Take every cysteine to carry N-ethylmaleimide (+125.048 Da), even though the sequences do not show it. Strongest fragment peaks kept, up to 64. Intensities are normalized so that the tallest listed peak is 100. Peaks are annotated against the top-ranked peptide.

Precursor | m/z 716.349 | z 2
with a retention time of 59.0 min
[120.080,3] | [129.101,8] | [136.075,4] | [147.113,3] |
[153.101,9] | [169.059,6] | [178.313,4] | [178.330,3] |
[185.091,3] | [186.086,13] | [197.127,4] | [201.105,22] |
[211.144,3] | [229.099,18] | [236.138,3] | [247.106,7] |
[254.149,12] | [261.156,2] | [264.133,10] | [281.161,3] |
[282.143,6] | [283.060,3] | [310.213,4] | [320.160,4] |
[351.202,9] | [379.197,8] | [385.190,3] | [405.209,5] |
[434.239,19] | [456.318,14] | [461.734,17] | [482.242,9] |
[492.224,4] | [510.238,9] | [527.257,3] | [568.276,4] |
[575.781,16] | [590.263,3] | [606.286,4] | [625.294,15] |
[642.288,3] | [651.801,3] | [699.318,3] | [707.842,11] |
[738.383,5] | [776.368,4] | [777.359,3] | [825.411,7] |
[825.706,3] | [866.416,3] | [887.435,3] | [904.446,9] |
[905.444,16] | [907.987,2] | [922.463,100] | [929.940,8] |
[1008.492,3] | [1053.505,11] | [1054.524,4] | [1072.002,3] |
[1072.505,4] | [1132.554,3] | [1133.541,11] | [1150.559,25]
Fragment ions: 129.101 (y(1)-H2O), 136.075 (imm. Y), 147.113 (y(1)), 169.059 (b(2)), 185.091 (internal PS), 201.105 (internal PM-CO), 211.144 (internal LP), 229.099 (internal PM), 254.149 (a(3)), 261.156 (y(2)), 264.133 (b(3)-H2O), 282.143 (b(3)), 351.202 (a(4)), 379.197 (b(4)), 405.209 (y(4)), 461.734 (y(9) 2+), 482.242 (a(5)), 492.224 (b(5)-H2O), 510.238 (b(5)), 527.257 (y(10) 2+), 568.276 (y(5)), 575.781 (y(11) 2+), 590.263 (b(6)-NH3), 625.294 (y(6)), 707.842 (precursor-NH3 2+), 738.383 (y(7)), 825.411 (y(8)), 904.446 (y(9)-H2O), 905.444 (y(9)-NH3), 922.463 (y(9)), 1053.505 (y(10)), 1132.554 (y(11)-H2O), 1133.541 (y(11)-NH3), 1150.559 (y(11))
Putative peptide: GQ(-nh3)LPMPSIGYGSNK
Confidence in the match: 55%

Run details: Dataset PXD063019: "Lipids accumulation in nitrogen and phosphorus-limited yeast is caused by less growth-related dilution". Species listed for the study: Yarrowia lipolytica and Rhodotorula toruloides. Sample details: strain: IFO0880; material: cells; method: label-free data-dependent acquisition, Orbitrap Fusion Lumos. Proteins were cut into peptides with trypsin. Fragmentation was carried out by HCD.